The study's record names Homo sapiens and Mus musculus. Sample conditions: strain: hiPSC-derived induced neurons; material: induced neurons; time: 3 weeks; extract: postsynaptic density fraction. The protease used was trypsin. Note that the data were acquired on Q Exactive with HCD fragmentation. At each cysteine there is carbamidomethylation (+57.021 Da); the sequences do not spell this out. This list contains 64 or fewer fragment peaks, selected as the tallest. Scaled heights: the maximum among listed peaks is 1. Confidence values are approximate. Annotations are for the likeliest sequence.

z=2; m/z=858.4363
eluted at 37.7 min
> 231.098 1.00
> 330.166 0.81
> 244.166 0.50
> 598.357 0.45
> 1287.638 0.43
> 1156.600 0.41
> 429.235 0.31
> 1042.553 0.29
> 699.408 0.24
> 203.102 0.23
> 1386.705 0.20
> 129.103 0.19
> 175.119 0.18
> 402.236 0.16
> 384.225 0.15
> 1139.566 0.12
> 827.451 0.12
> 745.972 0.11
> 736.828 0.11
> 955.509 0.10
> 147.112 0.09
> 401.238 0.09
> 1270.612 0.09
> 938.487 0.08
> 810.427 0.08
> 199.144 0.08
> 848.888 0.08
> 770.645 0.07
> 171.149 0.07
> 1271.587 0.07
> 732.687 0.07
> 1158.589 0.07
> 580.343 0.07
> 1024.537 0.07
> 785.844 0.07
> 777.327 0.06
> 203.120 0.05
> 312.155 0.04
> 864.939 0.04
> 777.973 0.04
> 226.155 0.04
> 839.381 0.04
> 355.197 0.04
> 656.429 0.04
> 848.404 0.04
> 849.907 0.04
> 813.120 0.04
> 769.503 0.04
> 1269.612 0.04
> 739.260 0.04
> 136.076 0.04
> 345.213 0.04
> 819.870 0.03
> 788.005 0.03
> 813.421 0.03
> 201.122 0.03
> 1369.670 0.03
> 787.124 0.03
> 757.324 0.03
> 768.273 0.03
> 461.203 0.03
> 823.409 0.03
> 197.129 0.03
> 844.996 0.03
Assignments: y1 = 147.112, y2 = 244.166, y3 = 345.213, y4 = 402.236, y6 = 598.357, y7 = 699.408, y10 = 1042.553, y11 = 1156.600, y12 = 1287.638, y13 = 1386.705, b2 = 231.098, b3 = 330.166, b4 = 429.235, y1-18 = 129.103, y2-18 = 226.155, y4-18 = 384.225, y6-18 = 580.343, y8-17 = 810.427, y9-17 = 938.487, y10-18 = 1024.537, y11-17 = 1139.566, y12-17 = 1270.612, y13-17 = 1369.670, b3-18 = 312.155, a2 = 203.102, a4 = 401.238, VV-28 internal = 171.149, PV internal = 197.129, VV internal = 199.144, TPVG internal = 355.197
Putative IDs: {"TEVVMNSQQTPVGTPK": 0.99}
Theoretical neutral mass: 1714.8560 Da; Backbone bonds with an ion: 11 of 15; Protein: Paralemmin-1 (PALM, O75781); Location: 132-147